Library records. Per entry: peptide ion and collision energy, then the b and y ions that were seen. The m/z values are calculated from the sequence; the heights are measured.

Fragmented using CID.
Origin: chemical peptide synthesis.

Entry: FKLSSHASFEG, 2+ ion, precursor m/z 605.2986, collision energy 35
(567.783; 9999) (b10^2)
(934.427; 4799) (y9)
(503.261; 1700) (b9^2)
(821.342; 1600) (y8)
(771.415; 1400) (b7)
(1005.515; 1400) (b9)
(276.171; 1300) (b2)
(858.447; 1300) (b8)
(531.764; 1200) (y10^2)
(700.378; 1000) (b6)
(734.310; 800) (y7)
(389.255; 700) (b3)
(476.287; 700) (b4)
(647.278; 600) (y6)
(510.219; 500) (y5)
(352.150; 400) (y3)
(563.319; 400) (b5)
(429.727; 300) (b8^2)
(439.182; 300) (y4)
(205.082; 200) (y2)
(467.717; 200) (y9^2)
(1062.521; 200) (y10)
(386.211; 100) (b7^2)

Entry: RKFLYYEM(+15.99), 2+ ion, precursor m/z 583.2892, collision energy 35
(545.356; 9999) (b4)
(1000.525; 9398) (b7)
(500.766; 7299) (b7^2)
(708.419; 6298) (b5)
(871.482; 6000) (b6)
(621.222; 5698) (y4)
(458.159; 3501) (y3)
(1009.470; 2300) (y7)
(295.096; 2099) (y2)
(436.245; 1300) (b6^2)
(505.239; 1300) (y7^2)
(432.272; 1200) (b3)
(166.053; 1100) (y1)
(734.307; 900) (y5)
(285.203; 700) (b2)
(881.375; 500) (y6)
(273.182; 200) (b4^2)
(354.713; 200) (b5^2)

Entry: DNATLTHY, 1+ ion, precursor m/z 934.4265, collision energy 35
(819.400; 9999) (y7)
(753.353; 9760) (b7)
(420.188; 7382) (y3)
(319.140; 6664) (y2)
(634.320; 2856) (y5)
(533.272; 2500) (y4)
(616.294; 2262) (b6)
(705.357; 2262) (y6)
(301.114; 1786) (b3)
(402.162; 1310) (b4)
(515.246; 714) (b5)

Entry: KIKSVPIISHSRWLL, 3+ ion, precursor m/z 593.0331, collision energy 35
(768.456; 9999) (y13^2)
(823.499; 9799) (b14^2)
(824.998; 6000) (y14^2)
(674.398; 2900) (y5)
(898.489; 2700) (y7)
(766.519; 2400) (b7)
(449.748; 1800) (y7^2)
(506.290; 1800) (y8^2)
(704.409; 1800) (y12^2)
(811.457; 1800) (y6)
(611.359; 1600) (y10^2)
(406.232; 1300) (y6^2)
(440.305; 1200) (b8^2)
(556.382; 1100) (b5)
(383.763; 800) (b7^2)
(660.893; 800) (y11^2)
(879.603; 800) (b8)
(1221.710; 800) (y10)
(370.281; 700) (b3)
(552.350; 700) (b10^2)
(1011.573; 700) (y8)
(483.821; 500) (b9^2)
(562.832; 500) (y9^2)
(587.366; 500) (y4)
(966.635; 500) (b9)
(242.186; 400) (b2)
(327.221; 400) (b6^2)
(673.917; 400) (b12^2)
(431.265; 300) (y3)
(245.186; 200) (y2)
(457.313; 200) (b4)
(653.434; 200) (b6)
(229.160; 100) (b4^2)
(278.694; 100) (b5^2)
(294.187; 100) (y4^2)

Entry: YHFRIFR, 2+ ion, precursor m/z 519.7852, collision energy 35
(301.130; 9999) (b2)
(864.452; 6152) (b6)
(438.254; 3625) (y6^2)
(175.119; 3076) (y1)
(435.271; 2527) (y3)
(738.441; 2527) (y5)
(448.198; 1977) (b3)
(604.299; 1648) (b4)
(369.724; 1318) (y5^2)
(432.729; 1318) (b6^2)
(717.383; 1099) (b5)
(322.187; 989) (y2)
(591.373; 769) (y4)
(359.195; 220) (b5^2)

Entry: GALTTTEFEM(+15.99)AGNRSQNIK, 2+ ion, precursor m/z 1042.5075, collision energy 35
(978.478; 9999) (y17^2)
(916.496; 6000) (y8)
(969.455; 6000) (b18^2)
(987.533; 6000) (y9)
(1134.568; 3999) (y10)
(1410.679; 3999) (y12)
(859.474; 1999) (y7)
(871.412; 1999) (y15^2)
(912.913; 1999) (b17^2)
(921.936; 1999) (y16^2)
(1263.611; 1999) (y11)
(1495.685; 1999) (b14)

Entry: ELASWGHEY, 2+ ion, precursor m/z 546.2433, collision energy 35
(505.204; 9999) (y4)
(691.283; 5400) (y5)
(778.315; 3300) (y6)
(849.353; 2199) (y7)
(425.180; 1400) (y7^2)
(455.706; 600) (b8^2)
(182.081; 500) (y1)
(243.134; 500) (b2)
(389.661; 500) (y6^2)
(448.183; 500) (y3)
(314.171; 400) (b3)
(910.405; 400) (b8)
(587.282; 300) (b5)
(781.363; 300) (b7)
(311.124; 200) (y2)
(346.145; 200) (y5^2)
(401.203; 200) (b4)

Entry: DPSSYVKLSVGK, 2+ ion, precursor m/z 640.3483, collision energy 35
(582.835; 9999) (y11^2)
(631.414; 1500) (y6)
(534.308; 700) (y10^2)
(730.482; 400) (y7)
(893.545; 300) (y8)
(980.578; 300) (y9)
(390.235; 200) (y4)
(490.792; 200) (y9^2)
(503.319; 200) (y5)
(649.283; 100) (b6)
(890.462; 100) (b8)
(1067.609; 100) (y10)

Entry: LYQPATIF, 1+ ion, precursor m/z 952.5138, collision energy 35
(787.435; 9999) (b7)
(548.308; 6000) (y5)
(676.366; 1600) (y6)
(674.351; 1500) (b6)
(573.303; 400) (b5)
(405.213; 200) (b3)
(380.218; 100) (y3)

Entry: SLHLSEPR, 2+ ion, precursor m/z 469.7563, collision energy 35
(369.698; 9999) (y6^2)
(272.172; 6601) (y2)
(667.341; 3401) (b6)
(601.330; 3100) (y5)
(488.246; 2700) (y4)
(338.182; 2199) (b3)
(451.266; 1700) (b4)
(738.389; 600) (y6)
(401.214; 300) (y3)
(538.298; 300) (b5)
(175.119; 200) (y1)
(426.240; 100) (y7^2)

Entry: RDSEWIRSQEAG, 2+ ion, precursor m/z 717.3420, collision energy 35
(644.307; 9999) (b10^2)
(1162.549; 5600) (y10)
(946.474; 4699) (y8)
(787.373; 3601) (b6)
(472.241; 3200) (b7^2)
(488.210; 2900) (b4)
(679.826; 2199) (b11^2)
(272.135; 1999) (b2)
(674.289; 1999) (b5)
(579.786; 1500) (b9^2)
(581.778; 1300) (y10^2)
(760.395; 1200) (y7)
(647.311; 1100) (y6)
(1277.576; 1100) (y11)
(1075.517; 500) (y9)
(639.291; 400) (y11^2)
(359.167; 300) (b3)
(515.757; 300) (b8^2)
(943.474; 300) (b7)
(491.210; 200) (y5)
(380.701; 100) (y7^2)
(394.190; 100) (b6^2)

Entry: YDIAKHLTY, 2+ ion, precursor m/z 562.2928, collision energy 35
(841.457; 9999) (b7)
(942.504; 9433) (b8)
(283.129; 8300) (y2)
(182.081; 3584) (y1)
(471.756; 2452) (b8^2)
(728.373; 1132) (b6)
(463.219; 944) (b4)
(396.213; 566) (y3)
(366.706; 189) (y6^2)

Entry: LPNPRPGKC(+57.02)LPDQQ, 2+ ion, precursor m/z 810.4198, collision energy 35
(1133.625; 9999) (b10)
(737.385; 9901) (b13^2)
(753.878; 6498) (y13^2)
(673.356; 5898) (b12^2)
(1345.704; 5698) (b12)
(487.215; 5600) (y4)
(648.330; 4699) (y11^2)
(578.341; 2900) (b5)
(1042.499; 2800) (y9)
(705.351; 2500) (y12^2)
(1295.652; 2199) (y11)
(860.510; 2099) (b8)
(600.299; 1400) (y5)
(1020.541; 1100) (b9)
(1409.695; 900) (y12)
(760.329; 800) (y6)
(275.135; 500) (y2)
(567.316; 500) (b10^2)
(615.842; 400) (b11^2)
(325.187; 300) (b3)
(390.162; 300) (y3)
(510.774; 300) (b9^2)
(732.415; 300) (b7)
(1198.600; 300) (y10)
(1230.678; 300) (b11)
(675.394; 200) (b6)
(1473.763; 200) (b13)
(888.424; 100) (y7)